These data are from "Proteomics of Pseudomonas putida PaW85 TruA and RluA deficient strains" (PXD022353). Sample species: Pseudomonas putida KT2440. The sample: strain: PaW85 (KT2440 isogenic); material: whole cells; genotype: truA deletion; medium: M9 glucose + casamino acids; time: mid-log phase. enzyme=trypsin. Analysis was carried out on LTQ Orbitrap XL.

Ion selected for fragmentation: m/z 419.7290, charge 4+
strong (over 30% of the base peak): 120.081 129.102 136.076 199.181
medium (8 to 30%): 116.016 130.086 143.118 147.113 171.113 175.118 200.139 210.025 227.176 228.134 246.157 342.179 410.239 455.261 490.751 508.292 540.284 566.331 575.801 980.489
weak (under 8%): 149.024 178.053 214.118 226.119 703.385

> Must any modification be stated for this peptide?
No modifications to list.

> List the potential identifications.
AGVNLAAVNYHFGSKK
Estimated confidence: almost certain, 99%

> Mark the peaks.
129.102: y1-H2O, 120.081: imm F, 136.076: imm Y, 143.118: internal-AV-CO, 490.751: y8^2, 147.113: y1, 508.292: b6-H2O, 455.261: b5, 228.134: b3, 342.179: b4, 575.801: y10^2, 980.489: y8, 540.284: y9^2, 200.139: a3, 566.331: y5, 171.113: internal-AV, 130.086: y1-NH3, 703.385: y6, 214.118: internal-VN

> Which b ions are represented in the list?
b3, b4 and b5.

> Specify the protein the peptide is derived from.
Transcriptional regulator, TetR family (PP_2144, Q88KZ5), residues 35 to 50.

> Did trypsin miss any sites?
Yes; the enzyme missed 1, after K15.

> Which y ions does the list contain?
y1, y5, y6, y8, y9 and y10.